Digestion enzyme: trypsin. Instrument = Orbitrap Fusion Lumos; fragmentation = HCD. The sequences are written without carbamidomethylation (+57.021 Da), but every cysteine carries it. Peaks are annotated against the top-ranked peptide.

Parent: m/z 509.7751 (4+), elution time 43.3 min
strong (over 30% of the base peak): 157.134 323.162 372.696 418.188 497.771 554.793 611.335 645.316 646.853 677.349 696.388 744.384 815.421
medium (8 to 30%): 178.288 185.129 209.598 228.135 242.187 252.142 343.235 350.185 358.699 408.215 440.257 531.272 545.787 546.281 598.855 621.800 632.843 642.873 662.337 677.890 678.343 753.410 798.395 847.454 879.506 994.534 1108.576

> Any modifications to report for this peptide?
Yes, namely oxidation on M3 and deamidation on N10.

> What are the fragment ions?
| m/z | ion |
|---|---|
| 343.235 | y3 |
| 879.506 | y8 |
| 440.257 | y8++ |
| 994.534 | y9 |
| 497.771 | y9++ |
| 1108.576 | y10 |
| 554.793 | y10++ |
| 611.335 | y11++ |
| 646.853 | y12++ |
| 696.388 | y13++ |
| 753.410 | y14++ |
| 418.188 | b3 |
| 209.598 | b3++ |
| 531.272 | b4 |
| 645.316 | b5 |
| 323.162 | b5++ |
| 744.384 | b6 |
| 372.696 | b6++ |
| 815.421 | b7 |
| 408.215 | b7++ |
| 545.787 | y10-H2O++ |
| 546.281 | y10-NH3++ |
| 798.395 | b7-NH3 |
| 157.134 | internal AL-CO |
| 185.129 | internal AL |
| 228.135 | internal IN |

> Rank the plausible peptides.
#1 RNM(ox)INVALNN(deam)GTLQHPVK [secure]

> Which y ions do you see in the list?
y3, y8, y9, y10, y11, y12, y13 and y14.